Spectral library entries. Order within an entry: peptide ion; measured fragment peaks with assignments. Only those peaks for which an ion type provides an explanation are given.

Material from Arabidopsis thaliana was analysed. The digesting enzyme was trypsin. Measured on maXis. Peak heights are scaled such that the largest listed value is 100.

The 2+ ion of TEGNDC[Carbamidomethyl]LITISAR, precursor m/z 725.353
547.318 100 y5
660.402 85 y6
1219.611 56 y11
333.187 39 y3
933.518 35 y8
773.487 24 y7
1048.550 22 y9
446.271 19 y4
517.190 16 b5
231.097 10 b2
716.345 8 precursor-H2O 2+
500.161 8 b5-NH3
1202.584 8 y11-NH3
How sure: near certain, 99%

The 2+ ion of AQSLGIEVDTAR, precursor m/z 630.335
860.445 100 y8
1060.564 70 y10
973.529 32 y9
347.202 31 y3
690.341 29 y6
561.300 21 y5
803.423 18 y7
287.134 15 b3
269.122 14 b3-H2O
462.229 9 y4
How sure: near certain, 99%